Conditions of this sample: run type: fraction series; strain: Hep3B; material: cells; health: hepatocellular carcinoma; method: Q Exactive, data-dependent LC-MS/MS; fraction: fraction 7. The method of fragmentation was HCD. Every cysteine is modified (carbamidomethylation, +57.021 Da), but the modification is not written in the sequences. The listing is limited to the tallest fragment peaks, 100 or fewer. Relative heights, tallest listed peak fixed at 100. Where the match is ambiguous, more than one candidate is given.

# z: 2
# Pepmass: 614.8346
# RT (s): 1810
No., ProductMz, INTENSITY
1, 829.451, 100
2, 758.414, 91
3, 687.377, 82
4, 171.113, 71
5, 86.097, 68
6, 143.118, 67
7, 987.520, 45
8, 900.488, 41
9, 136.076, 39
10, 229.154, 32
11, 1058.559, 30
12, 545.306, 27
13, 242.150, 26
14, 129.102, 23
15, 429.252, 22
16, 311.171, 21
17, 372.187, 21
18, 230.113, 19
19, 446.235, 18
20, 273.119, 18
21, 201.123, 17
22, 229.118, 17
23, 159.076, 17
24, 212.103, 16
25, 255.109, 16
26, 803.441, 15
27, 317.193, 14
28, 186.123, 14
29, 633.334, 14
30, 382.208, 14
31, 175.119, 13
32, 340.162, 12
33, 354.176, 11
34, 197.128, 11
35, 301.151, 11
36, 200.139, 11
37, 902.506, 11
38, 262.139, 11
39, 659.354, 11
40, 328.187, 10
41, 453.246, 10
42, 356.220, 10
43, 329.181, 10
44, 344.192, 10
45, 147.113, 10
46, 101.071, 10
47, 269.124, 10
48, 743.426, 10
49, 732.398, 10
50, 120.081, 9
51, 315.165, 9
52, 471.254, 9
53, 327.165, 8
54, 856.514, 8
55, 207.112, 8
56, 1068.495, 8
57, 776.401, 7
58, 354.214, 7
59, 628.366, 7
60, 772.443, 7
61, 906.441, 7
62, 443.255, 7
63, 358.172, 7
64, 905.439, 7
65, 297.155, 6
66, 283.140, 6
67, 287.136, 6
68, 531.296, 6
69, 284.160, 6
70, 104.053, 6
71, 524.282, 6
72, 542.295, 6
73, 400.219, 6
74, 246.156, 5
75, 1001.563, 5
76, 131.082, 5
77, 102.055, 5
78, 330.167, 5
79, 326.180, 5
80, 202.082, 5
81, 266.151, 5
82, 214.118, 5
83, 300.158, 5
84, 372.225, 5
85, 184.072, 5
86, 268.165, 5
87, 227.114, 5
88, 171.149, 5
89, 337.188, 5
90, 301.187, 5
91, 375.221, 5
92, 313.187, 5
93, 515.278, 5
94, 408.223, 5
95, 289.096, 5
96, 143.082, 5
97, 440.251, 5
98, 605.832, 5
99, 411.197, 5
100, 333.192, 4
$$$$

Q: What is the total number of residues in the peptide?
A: The peptide has 14 residues.

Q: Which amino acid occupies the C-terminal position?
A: Arginine, i.e. R.

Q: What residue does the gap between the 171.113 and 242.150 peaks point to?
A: A gap of 71.037 fits alanine (A), residue mass 71.037.

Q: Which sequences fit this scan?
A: {"GIASAAAAAVEAAR": "firm"}

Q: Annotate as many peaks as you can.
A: y1 +R (175.119); y2 +A (246.156); y3 +A (317.193); y4 +E (446.235); y5 +V (545.306); y7 +AA (687.377); y7++ (344.192); y8 +A (758.414); y9 +A (829.451); y10 +A (900.488); y11 +S (987.520); y12 +A (1058.559); b2 +GI (171.113); b3 +A (242.150); b4 +S (329.181); b5 +A (400.219); b6 +A (471.254); b7 +A (542.295); b4-H2O (311.171); b5-H2O (382.208); b6-H2O (453.246); b7-H2O (524.282); a2 (143.118); a4 (301.187); a5 (372.225); parent-H2O++ (605.832); AS-CO internal (131.082); AA internal (143.082); AS internal (159.076); VE-CO internal (201.123); ASA-H2O internal (212.103); AAA internal (214.118); VE internal (229.118); ASA internal (230.113); ASAA internal (301.151); AAAV internal (313.187); L/I immonium (86.097); E immonium (102.055)
Likely interfering peptide: KVTAMQLYECQLIDK, 3+, precursor 613.98. Ions: y1 (147.113); y2 (262.139); y3 (375.221); b5 (531.296); b6 (659.354); y6 (776.401); y7 (905.439); y8 (1068.495)